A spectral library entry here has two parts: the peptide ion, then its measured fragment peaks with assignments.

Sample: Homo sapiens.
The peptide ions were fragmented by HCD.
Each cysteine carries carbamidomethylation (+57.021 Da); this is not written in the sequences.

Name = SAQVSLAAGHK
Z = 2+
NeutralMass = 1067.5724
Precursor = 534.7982
peak_mz   int %     Ion
110.073   4         immonium H
129.067   4         internal AG
129.103   1         y1-H2O
130.087   2         y1-NH3
131.083   26        a2
147.114   4         y1
156.078   2
159.078   24        b2
167.057   1
167.094   1         internal GH-CO
173.130   2         internal SL-CO
176.105   4
182.131   2
183.078   1
183.114   4         internal SL-H2O
195.090   4         internal GH
200.105   8         internal AQ
200.141   9         internal QV-CO
201.125   1         internal SL
210.125   2
211.110   1
213.100   1
225.044   2
228.100   1
228.136   5         internal QV
239.097   3
259.142   2         a3
266.127   2         internal AGH
266.163   5         y2-H2O
269.127   2         b3-H2O
284.138   1
284.174   9         y2
287.137   44        b3
297.159   1         internal QVS-H2O
298.142   2
299.064   7
299.176   1         internal AQV
306.159   2
309.168   2
315.169   1         internal QVS
323.183   2         y3-H2O
327.169   1
337.165   3         internal AAGH
341.195   13        y3
355.177   1
358.213   4         a4
368.197   2         b4-H2O
374.170   1
383.230   1
386.206   8         b4
393.216   1
394.224   2         y4-H2O
411.225   2
412.233   16        y4
415.039   2
437.753   5
446.757   28        y9-H2O(2+)
447.252   35        y9-NH3(2+)
450.252   2
455.228   2         b5-H2O
455.763   8         y9(2+)
464.961   1
465.261   3
469.245   1
473.236   3         b5
473.762   1
482.265   2
483.272   28        y5
491.282   5         y10(2+)
496.774   1
508.276   1
509.288   4
525.793   2         parent-H2O(2+)
526.287   3         parent-NH3(2+)
537.283   6
555.295   4
568.315   1         b6-H2O
578.340   2
582.304   1
596.357   19        y6
608.355   2
636.350   4
654.364   2
665.380   8         y7-H2O
683.389   100       y7
764.446   7         y8-H2O
782.458   65        y8
875.482   1
892.503   2         y9-H2O
893.492   14        y9-NH3
910.518   13        y9
922.481   1         b10
Match confidence: secure

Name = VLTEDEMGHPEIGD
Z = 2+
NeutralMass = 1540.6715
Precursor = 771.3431
peak_mz   int %     Ion
101.071   8
102.055   10        immonium E
110.072   12        immonium H
120.081   21
129.066   2
129.102   12
130.086   4
133.043   3
133.060   2
134.045   3         y1
136.076   28
137.117   7
141.102   2
147.113   13
155.128   6
157.133   2
159.077   3
171.091   3
171.113   9         internal IG
173.055   7         y2-H2O
173.128   16
175.119   8
183.113   2
185.128   8
185.165   100       a2
187.071   4
187.144   2         internal LT-CO
190.081   2
191.066   11        y2
193.097   3
197.127   3         internal LT-H2O
201.123   12
202.081   2
203.102   13        internal TE-CO
210.024   2
213.086   3         internal TE-H2O
213.160   64        b2
215.139   12        internal LT
221.092   2
227.065   2
227.102   11        internal PE
229.119   3
231.097   17        internal TE
234.144   2
238.162   2
265.119   4
270.180   2
278.114   3
304.150   7         y3
313.186   2
314.208   11        b3
340.188   4         internal PEI
346.123   3         internal TED
384.151   3
397.203   3
425.242   3         b4-H2O
455.170   2         internal EMGH
475.166   3         internal TEDE
530.246   27        y5
540.272   2         b5-H2O
563.281   2
571.785   2
608.278   2
611.262   4
667.313   10
669.314   3         b6-H2O
676.300   3
696.310   3
712.790   4
717.330   2
718.847   2
724.327   12        y7
734.325   2
738.338   4
747.354   2
753.367   3
753.834   3
762.344   10        parent-H2O(2+)
762.832   11        parent-NH3(2+)
767.398   3
800.291   10
801.284   7
855.363   12        y8
866.386   3
951.390   3
966.409   7         y9-H2O
984.410   11        y9
1013.450  3
1020.432  2
1024.487  3
1026.382  3
1049.432  3
1099.429  20        y10
1111.463  2
1139.460  7
1141.531  8
1196.478  3
1228.475  13        y11
1329.524  40        y12
1343.600  3
Match confidence: secure

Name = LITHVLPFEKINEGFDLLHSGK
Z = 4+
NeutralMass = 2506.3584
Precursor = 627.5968
peak_mz   int %     Ion
102.055   13        immonium E
104.053   8
110.071   63        immonium H
120.081   100       immonium F
122.081   15
129.102   67        y1-H2O
133.086   72
134.993   22
136.076   9
147.113   10        y1
177.101   7
177.114   22
185.165   11
195.088   8
195.123   11
199.180   73        a2
201.124   11
204.134   11        y2
209.139   8         internal HV-CO
214.616   14        y4(2+)
217.133   9         internal PF-CO
225.098   14        internal HS
227.175   28        b2
237.135   12        internal HV
239.114   45        internal TH
239.149   12
240.136   14
244.092   10        internal NE
245.128   9         internal PF
251.150   9         internal LH
283.175   11
287.148   11
291.166   51        y3
325.223   14
327.700   16        y6(2+)
331.175   9
338.182   45        internal THV
350.220   7         internal HVL
371.228   9         internal EKI
374.170   11        internal PFE
385.213   14        y7(2+)
387.747   7         b7(2+)
410.213   16        y4-H2O
428.225   71        y4
437.288   8         a4
447.273   7         b4-H2O
451.266   33        internal ITHV
458.746   7         y8(2+)
465.282   26        b4
479.260   8         internal DLLH
487.258   11        y9(2+)
502.266   11        internal PFEK
536.357   17        a5
541.309   56        y5
545.794   8         y19(4+)
546.044   9         y19(4+) M+1
564.350   74        b5
571.056   21        y20(4+)
571.305   35        y20(4+) M+1
605.314   8
608.800   12        y11(2+)
610.983   30        y16(3+)
615.349   10        internal PFEKI
623.094   8         parent-H2O(4+)
623.344   9         parent-NH3(4+)
623.593   8         parent-NH3(4+) M+1
649.011   7
654.394   34        y6
665.343   11        y12(2+)
677.434   70        b6
727.387   11        y19(3+)
729.391   17        y13(2+)
732.406   10
751.406   7         y7-H2O
761.071   16        y20(3+)
761.404   25        y20(3+) M+1
769.420   51        y7
793.912   12        y14(2+)
796.444   11        b14(2+)
814.408   9
824.429   8
858.441   7         y15-H2O(2+)
867.450   9         y15(2+)
867.948   10        y15(2+) M+1
906.969   7         y16-H2O(2+)
907.467   13        y16-NH3(2+)
915.467   11
915.975   46        y16(2+)
916.477   72        y16(2+) M+1
921.561   10        b8
927.493   24        b16(2+)
972.516   16        y17(2+)
973.512   38        y9
1022.048  9         y18(2+)
1050.601  19        b9
1102.554  10        y10
1177.552  13
1216.593  19        y11
1290.633  10
1329.673  8         y12
Match confidence: secure

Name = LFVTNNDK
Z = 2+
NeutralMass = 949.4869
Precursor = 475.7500
peak_mz   int %     Ion
110.071   2
120.081   59        immonium F
129.102   10        y1-H2O
130.086   3         y1-NH3
136.076   6
147.113   5         y1
173.128   14        internal VT-CO
175.119   2
201.123   5         internal VT
209.092   1
216.098   3         internal TN
219.149   6         internal FV-CO
225.042   2
226.119   1
229.093   2         internal NN
233.164   84        a2
239.094   4
244.129   2         y2-H2O
247.144   2         internal FV
261.159   37        b2
262.139   4         y2
294.148   3
295.103   3
298.692   4
299.061   1
313.115   2
315.165   2         internal VTN
344.120   4         internal NND
359.156   4         y3-NH3
360.228   2         b3
369.120   1
372.186   2
376.182   12        y3
419.204   2         y7(2+)
428.139   1
428.250   2
429.208   2         internal VTNN
432.210   2
433.214   3
438.160   2
445.168   6         internal TNND
461.234   3
473.197   7         y4-NH3
479.759   1
490.224   19        y4
496.210   3
515.242   2
532.273   7
534.229   9
543.240   2
544.235   6
545.230   2
557.228   1
560.268   2
573.262   3         y5-H2O
574.246   7         y5-NH3
591.272   56        y5
605.266   11
606.262   3
607.238   2
624.269   1
624.368   3
628.332   1
637.302   1
645.353   3
659.330   2
672.328   5         b6-NH3
673.318   9         y6-NH3
676.338   5
683.345   2
690.341   100       y6
694.333   1
704.335   8
723.332   3
751.347   17
820.391   3
837.408   29        y7
928.403   2
Match confidence: secure